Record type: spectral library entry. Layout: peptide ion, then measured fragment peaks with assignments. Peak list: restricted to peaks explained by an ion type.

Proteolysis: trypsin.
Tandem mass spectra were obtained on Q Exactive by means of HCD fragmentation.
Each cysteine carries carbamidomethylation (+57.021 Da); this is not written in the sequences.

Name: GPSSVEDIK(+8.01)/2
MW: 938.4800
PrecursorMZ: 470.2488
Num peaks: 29
102.056 5 E immonium
127.087 100 a2
137.117 39 y1-18
155.082 56 b2
155.127 45 y1
157.061 4 int. SS-18
157.097 7 int. PS-28
159.113 5 int. SV-28
167.082 4 int. PS-18
175.071 5 int. SS
185.093 5 int. PS
187.108 7 int. SV
201.123 9 int. VE-28
229.119 4 int. VE
242.114 8 b3
245.078 5 int. ED
250.201 5 y2-18
268.212 57 y2
311.136 3 b4-18
329.147 4 b4
344.145 10 int. VED
383.239 11 y3
431.176 7 int. SVED
441.739 8 y8^2+
461.248 3 p-18^2+
512.282 18 y4
611.350 13 y5
698.384 22 y6
785.414 46 y7
Assignment confidence: confident

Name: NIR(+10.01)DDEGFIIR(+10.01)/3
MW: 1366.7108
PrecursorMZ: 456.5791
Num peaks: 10
102.056 17 E immonium
120.081 100 F immonium
185.128 47 y1
200.140 8 a2
298.211 31 y2
411.295 23 y3
558.366 3 y4
570.802 3 y9^2+
598.355 13 y5-17
615.385 8 y5
Assignment confidence: confident

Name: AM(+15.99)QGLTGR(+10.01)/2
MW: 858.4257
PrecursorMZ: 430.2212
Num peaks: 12
101.072 41 Q immonium
155.082 47 b2-64
185.128 98 y1
219.080 44 b2
242.149 22 y2
343.198 38 y3
398.221 39 p-64^2+
456.280 18 y4
513.303 91 y5
623.346 23 y6-18
624.333 50 y6-17
641.362 100 y6
Assignment confidence: confident